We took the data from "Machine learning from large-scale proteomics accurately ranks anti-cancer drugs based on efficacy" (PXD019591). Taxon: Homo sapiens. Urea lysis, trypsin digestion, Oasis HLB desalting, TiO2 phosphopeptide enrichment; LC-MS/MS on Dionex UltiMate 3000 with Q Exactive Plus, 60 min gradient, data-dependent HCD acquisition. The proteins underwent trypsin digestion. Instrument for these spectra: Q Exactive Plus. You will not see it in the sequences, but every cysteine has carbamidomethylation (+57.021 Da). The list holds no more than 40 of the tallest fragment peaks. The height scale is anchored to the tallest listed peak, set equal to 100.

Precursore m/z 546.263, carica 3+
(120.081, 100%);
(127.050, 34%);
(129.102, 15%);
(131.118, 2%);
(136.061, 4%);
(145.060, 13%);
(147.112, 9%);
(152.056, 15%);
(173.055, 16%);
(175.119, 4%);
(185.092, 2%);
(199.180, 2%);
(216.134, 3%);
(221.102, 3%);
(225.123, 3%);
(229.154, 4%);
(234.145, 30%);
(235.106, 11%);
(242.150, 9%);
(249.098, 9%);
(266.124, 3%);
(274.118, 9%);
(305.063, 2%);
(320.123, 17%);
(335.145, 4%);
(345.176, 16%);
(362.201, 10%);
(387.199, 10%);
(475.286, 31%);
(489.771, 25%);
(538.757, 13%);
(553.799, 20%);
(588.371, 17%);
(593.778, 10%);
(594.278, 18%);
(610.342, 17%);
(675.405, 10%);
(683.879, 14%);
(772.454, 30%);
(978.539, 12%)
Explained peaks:
* 147.112 = y1 +K
* 234.145 = y2 +S
* 362.201 = y3 +Q
* 475.286 = y4 +L
* 588.371 = y5 +I
* 675.405 = y6 +S
* 772.454 = y7 +P
* 538.757 = y9^2+ +HS[+79.9663]
* 173.055 = b2 +GD
* 320.123 = b3 +F
* 129.102 = y1-H2O
* 216.134 = y2-H2O
* 345.176 = y3-NH3
* 978.539 = y9-H3PO4
* 489.771 = y9-H3PO4^2+
* 553.799 = y10-H3PO4^2+
* 593.778 = y10-H2O^2+
* 594.278 = y10-NH3^2+
* 610.342 = y11-H3PO4^2+
* 683.879 = y12-H3PO4^2+
* 145.060 = a2
* 185.092 = internal PS
* 242.150 = internal LQ
* 266.124 = internal QH
* 305.063 = internal HS[+79.9663]
* 120.081 = imm. F
Leading candidate: GDFLQHS[+79.9663]PSILQSK
Posterior probability: 99%
Mods: phosphorylation on S7
Molecular formula: C69H110N19O25P
Share of listed intensity explained: 80%
Bond coverage: 10 of 13
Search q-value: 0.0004
Protein: Kinesin-like protein KIF20B (KIF20B, Q96Q89)
Location: 1734-1747
Organism: Homo sapiens
Measured neutral mass: 1635.767 Da
Specificity: one end was not made by the enzyme